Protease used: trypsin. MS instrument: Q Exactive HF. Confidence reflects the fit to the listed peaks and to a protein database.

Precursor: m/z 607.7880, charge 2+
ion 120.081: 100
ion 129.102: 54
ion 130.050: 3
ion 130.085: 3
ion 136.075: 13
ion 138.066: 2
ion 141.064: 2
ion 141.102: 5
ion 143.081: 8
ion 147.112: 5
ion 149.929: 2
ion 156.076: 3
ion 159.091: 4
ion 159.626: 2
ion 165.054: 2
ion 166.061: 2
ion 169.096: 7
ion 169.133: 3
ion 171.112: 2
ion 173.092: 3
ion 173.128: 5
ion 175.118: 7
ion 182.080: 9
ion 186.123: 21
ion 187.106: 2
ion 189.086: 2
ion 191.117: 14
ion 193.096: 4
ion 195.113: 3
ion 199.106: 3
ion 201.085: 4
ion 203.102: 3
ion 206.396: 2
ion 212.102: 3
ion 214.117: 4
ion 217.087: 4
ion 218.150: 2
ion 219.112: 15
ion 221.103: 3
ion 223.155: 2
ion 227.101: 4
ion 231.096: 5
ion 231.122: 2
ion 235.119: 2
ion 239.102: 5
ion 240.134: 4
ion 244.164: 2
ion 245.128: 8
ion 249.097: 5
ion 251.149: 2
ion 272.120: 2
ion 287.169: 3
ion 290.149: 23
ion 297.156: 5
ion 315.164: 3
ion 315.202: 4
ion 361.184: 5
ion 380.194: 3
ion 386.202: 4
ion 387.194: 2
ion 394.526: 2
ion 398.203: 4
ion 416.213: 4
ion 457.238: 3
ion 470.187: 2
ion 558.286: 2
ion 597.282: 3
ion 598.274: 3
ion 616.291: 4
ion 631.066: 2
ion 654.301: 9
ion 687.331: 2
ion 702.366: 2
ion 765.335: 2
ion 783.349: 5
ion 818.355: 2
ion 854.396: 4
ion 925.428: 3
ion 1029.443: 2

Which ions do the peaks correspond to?
- 182.080: y(1)+
- 239.102: y(2)+
- 597.282: y(5)+
- 654.301: y(6)+
- 783.349: y(7)+
- 854.396: y(8)+
- 925.428: y(9)+
- 143.081: b(2)+
- 290.149: b(3)+
- 361.184: b(4)+
- 765.335: y(7)-H2O+
- 287.169: internal-GKT
- 297.156: internal-EGK-H2O
- 315.164: internal-EGK
- 386.202: internal-AEGK
- 416.213: internal-EGKT
- 120.081: immonium F
- 136.075: immonium Y

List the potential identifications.
1. AAFAAEGKTEGY 0.99

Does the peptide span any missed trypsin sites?
Missed sites: 1, after K8.

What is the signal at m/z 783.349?
The ion y(7)+ accounts for m/z 783.349: the last 7 residues (EGKTEGY), charge 1+.